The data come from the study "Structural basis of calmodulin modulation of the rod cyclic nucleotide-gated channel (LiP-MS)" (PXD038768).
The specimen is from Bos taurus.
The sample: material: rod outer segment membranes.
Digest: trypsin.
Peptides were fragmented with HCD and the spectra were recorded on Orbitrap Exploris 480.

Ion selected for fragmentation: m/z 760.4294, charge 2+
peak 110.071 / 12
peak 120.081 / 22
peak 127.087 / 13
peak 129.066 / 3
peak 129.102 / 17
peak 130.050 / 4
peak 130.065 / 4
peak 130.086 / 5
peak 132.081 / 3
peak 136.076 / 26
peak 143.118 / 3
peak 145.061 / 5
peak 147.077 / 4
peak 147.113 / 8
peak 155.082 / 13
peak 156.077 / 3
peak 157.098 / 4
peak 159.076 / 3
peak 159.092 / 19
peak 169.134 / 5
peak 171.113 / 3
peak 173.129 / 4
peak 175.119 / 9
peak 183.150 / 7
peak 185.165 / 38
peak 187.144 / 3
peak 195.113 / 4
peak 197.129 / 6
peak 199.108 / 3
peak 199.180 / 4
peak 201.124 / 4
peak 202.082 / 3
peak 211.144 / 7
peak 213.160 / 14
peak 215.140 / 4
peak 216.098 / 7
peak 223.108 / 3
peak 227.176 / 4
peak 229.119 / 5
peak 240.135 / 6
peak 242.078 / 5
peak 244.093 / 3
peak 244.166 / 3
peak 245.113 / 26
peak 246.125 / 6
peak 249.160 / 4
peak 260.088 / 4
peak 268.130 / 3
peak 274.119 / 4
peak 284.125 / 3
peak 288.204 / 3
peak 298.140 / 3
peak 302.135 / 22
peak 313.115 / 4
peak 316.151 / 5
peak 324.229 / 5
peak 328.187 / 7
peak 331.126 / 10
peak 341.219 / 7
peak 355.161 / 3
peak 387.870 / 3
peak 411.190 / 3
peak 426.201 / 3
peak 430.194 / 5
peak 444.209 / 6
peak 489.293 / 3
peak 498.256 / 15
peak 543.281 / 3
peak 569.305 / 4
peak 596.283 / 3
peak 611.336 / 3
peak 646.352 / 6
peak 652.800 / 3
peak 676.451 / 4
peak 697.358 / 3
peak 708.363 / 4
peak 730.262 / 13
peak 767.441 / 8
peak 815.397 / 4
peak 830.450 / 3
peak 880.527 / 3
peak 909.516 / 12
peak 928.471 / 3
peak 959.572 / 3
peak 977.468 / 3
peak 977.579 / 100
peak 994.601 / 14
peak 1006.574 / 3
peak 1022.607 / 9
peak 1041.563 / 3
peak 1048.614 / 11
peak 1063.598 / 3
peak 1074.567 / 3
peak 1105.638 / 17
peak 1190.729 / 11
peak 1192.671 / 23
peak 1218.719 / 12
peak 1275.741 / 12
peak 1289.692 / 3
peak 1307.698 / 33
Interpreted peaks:
245.11 → y2
302.14 → y3
498.26 → y5
611.34 → y6
767.44 → y7
880.53 → y8
977.58 → y9
489.29 → y9^2
1048.61 → y10
1105.64 → y11
1192.67 → y12
1307.70 → y13
213.16 → b2
328.19 → b3
543.28 → b6
909.52 → b9
1022.61 → b10
1218.72 → b12
1275.74 → b13
130.05 → y1-18
284.13 → y3-18
959.57 → y9-18
1289.69 → y13-18
185.17 → a2
994.60 → a10
1190.73 → a12
127.09 → internal-GP-28
129.07 → internal-GA
129.10 → internal-VG-28
145.06 → internal-SG
155.08 → internal-GP
157.10 → internal-VG
169.13 → internal-PV-28
183.15 → internal-PI-28
197.13 → internal-PV
201.12 → internal-LD-28
211.14 → internal-PI
216.10 → internal-SGA
229.12 → internal-LD
242.08 → internal-DSG-18
260.09 → internal-DSG
298.14 → internal-LDS-18
316.15 → internal-LDS
331.13 → internal-DSGA
676.45 → internal-PIRIPV
Ranking:
#1 VLDSGAPIRIPVGPE, almost certain
Mods: none
Error: +2.4 ppm
Explained intensity: 65%
Measured neutral mass: 1518.844 Da
Cleavage: one end was not made by the enzyme
Order not fixed by the main ion series: V1-L2, P11-V12, P14-E15